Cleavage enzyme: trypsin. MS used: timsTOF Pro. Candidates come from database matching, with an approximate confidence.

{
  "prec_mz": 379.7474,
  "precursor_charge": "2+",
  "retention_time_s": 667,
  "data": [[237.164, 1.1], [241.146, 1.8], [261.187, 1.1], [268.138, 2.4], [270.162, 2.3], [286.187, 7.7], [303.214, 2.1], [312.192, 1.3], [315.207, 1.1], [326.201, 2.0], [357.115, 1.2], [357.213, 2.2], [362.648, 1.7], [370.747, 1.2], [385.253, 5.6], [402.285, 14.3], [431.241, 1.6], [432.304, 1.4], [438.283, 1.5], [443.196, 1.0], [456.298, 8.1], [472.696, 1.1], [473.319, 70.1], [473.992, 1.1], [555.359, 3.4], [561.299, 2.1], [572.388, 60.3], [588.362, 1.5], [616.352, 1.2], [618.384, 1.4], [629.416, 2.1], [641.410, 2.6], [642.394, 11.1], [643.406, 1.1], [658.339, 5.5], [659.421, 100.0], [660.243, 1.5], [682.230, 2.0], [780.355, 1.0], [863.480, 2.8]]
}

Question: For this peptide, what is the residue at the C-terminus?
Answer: Arginine, symbol R.

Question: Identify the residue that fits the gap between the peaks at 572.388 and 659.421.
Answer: The difference is 87.033, which corresponds to serine (S), residue mass 87.032.

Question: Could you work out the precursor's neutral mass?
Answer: The expression (m/z − 1.00728) × 2 evaluates to 757.480 Da.

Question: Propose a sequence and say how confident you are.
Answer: VSVAVKR, 99%

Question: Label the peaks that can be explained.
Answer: 303.214 -> y2; 402.285 -> y3; 473.319 -> y4; 237.164 -> y4++; 572.388 -> y5; 659.421 -> y6; 357.213 -> b4; 286.187 -> y2-NH3; 385.253 -> y3-NH3; 456.298 -> y4-NH3; 555.359 -> y5-NH3; 641.410 -> y6-H2O; 642.394 -> y6-NH3; 370.747 -> precursor-H2O++

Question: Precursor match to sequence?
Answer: The expected m/z is 379.7478, making the error -1.0 ppm.

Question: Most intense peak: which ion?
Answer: m/z 659.421 is due to y6, that is, the last 6 residues (SVAVKR), charge 1+.

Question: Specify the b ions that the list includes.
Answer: b4.

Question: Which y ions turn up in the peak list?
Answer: y2, y3, y4, y5 and y6.